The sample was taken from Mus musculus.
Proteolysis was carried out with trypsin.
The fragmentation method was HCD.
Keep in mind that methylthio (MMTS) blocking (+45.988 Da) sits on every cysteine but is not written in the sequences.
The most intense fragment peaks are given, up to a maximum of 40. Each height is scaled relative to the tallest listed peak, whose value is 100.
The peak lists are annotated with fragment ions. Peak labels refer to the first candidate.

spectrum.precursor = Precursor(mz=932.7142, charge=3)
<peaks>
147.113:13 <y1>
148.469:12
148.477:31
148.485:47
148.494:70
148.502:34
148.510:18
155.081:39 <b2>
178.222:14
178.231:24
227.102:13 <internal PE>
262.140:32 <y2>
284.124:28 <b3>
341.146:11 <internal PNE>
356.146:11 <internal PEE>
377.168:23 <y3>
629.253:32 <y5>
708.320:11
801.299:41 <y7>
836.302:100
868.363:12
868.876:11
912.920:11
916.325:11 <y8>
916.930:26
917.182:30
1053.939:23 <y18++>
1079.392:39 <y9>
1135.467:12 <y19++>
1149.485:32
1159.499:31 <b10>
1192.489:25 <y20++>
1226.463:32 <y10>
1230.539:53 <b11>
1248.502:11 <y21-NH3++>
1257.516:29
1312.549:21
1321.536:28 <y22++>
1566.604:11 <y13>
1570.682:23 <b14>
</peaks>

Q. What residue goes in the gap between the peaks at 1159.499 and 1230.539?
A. Peak-to-peak difference 71.040; matches alanine (A), residue mass 71.037.

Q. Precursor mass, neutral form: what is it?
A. 2795.121 Da, found by subtracting 1.00728 from the m/z and multiplying the difference by 3.

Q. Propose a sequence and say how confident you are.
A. GPEENYSRPEAPNEFYDGDHDN(deam)DK (confidence 99%)

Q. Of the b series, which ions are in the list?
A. b2, b3, b10, b11 and b14.